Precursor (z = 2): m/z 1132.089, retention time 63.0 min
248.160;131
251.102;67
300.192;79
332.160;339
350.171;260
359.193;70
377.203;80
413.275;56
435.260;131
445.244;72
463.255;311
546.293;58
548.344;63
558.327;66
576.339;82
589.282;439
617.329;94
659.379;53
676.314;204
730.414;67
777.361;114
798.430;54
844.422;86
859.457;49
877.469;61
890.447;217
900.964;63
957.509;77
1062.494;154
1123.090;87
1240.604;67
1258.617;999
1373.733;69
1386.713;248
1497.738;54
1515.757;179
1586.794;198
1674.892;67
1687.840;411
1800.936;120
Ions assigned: 1258.617 y12, 589.282 y5, 1687.840 y16, 332.160 b3-H2O, 463.255 b4, 350.171 b3, 1386.713 y13, 890.447 y8, 676.314 y6, 1586.794 y15, 1515.757 y14, 1062.494 y10, 435.260 a4, 248.160 y2, 1800.936 y17, 777.361 y7, 1123.090 p-H2O^2+, 844.422 y16^2+, 576.339 b5, 377.203 y3, 300.192 int SVL, 957.509 y18^2+, 445.244 b4-H2O, 359.193 y3-H2O, 1373.733 b13, 251.102 b2, 1240.604 y12-H2O, 1674.892 b16, 730.414 b7-H2O, 558.327 b5-H2O, 548.344 a5, 900.964 y17^2+, 877.469 b8, 413.275 int SVLI, 1497.738 y14-H2O, 659.379 b6-H2O, 859.457 b8-H2O
Proposed peptide: YSVLITAEKPVGDLTSPN[Deamidated]ETK
Confidence in the match: 98%
Close rivals: nothing close
Modified residues: deamidation on N18; Theoretical neutral mass: 2262.1631 Da; Measured neutral mass: 2262.163 Da

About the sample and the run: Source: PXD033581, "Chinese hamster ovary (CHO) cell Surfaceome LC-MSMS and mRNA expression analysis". Biological source: Cricetulus griseus. For digestion, trypsin was used. The data come from Q Exactive HF-X.